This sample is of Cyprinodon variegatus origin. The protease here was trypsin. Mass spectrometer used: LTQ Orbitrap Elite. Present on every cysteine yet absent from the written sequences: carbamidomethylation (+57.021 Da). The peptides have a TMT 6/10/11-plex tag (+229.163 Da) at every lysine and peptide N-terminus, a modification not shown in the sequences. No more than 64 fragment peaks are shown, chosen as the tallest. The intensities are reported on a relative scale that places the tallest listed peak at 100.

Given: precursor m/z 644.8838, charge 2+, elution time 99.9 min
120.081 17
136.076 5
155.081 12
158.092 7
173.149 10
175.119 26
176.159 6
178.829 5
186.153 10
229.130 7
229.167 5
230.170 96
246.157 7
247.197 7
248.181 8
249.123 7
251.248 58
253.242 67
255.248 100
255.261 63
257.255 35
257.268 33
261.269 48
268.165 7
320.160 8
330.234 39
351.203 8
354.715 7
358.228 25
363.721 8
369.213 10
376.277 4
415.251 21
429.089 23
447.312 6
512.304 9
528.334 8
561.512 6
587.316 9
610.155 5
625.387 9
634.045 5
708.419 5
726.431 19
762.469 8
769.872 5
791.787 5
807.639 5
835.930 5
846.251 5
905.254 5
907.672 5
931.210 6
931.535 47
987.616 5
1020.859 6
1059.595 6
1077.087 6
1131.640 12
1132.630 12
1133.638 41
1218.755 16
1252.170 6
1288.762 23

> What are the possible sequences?
QPGITFAVAR
Chance of being right: 0.98

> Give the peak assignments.
F immonium 120.081
y1-17 158.092
y1 175.119
y2-17 229.130
cleaved tag 230.170
y2 246.157
a1 330.234
b1 358.228
b3 512.304
b4 625.387
b5-18 708.419
b5 726.431
y9 931.535
p 1288.762

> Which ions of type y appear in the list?
y1, y2 and y9.

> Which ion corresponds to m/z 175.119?
The ion at m/z 175.119 is y1, corresponding to the last residue (R), charge 1+.

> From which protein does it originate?
Cathepsin D-like (A0A3Q2FFH7), residues 172 to 181.